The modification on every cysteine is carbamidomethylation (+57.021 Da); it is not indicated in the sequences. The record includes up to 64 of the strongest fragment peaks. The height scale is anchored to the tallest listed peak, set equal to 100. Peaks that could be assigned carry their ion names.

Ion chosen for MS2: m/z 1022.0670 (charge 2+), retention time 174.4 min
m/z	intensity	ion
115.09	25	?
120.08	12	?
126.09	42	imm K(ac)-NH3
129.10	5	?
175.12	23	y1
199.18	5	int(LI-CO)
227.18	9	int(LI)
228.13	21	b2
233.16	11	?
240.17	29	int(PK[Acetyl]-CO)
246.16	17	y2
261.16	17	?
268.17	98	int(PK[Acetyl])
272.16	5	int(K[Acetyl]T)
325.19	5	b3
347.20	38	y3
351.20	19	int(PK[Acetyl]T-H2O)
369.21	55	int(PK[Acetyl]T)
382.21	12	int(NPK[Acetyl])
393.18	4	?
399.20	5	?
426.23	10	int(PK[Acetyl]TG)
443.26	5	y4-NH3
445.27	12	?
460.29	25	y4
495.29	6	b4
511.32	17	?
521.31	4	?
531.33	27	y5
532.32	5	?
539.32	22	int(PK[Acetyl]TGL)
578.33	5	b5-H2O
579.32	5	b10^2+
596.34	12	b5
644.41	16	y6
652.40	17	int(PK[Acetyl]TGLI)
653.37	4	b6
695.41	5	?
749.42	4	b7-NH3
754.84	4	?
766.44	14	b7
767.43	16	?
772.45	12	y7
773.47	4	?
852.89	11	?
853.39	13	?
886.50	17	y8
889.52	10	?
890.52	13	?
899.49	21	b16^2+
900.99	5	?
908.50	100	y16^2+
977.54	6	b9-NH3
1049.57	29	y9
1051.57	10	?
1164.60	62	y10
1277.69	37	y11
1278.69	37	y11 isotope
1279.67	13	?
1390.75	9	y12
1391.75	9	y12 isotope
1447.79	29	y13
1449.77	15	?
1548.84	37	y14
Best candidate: LNPK[Acetyl]TGLIDYNQLALTAR
Confidence in the match: 0.90
Close rivals: [Acetyl]-LNPKTGLIDYNQLALTAR [0.10]
Formula: C91H151N25O28
Calculated monoisotopic mass: 2042.1160 Da
Precursor error: +1.7 ppm
Matched intensity: 80%
Backbone bonds with an ion: 16 of 17
Protein match: Serine hydroxymethyltransferase, mitochondrial (SHMT2, P34897)
Residues: 197-214
Measured neutral mass: 2042.119 Da

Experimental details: The sample derives from Homo sapiens. Conditions of this sample: method: Q Exactive, LC-MS/MS. Enzyme: trypsin. Fragmentation type: HCD.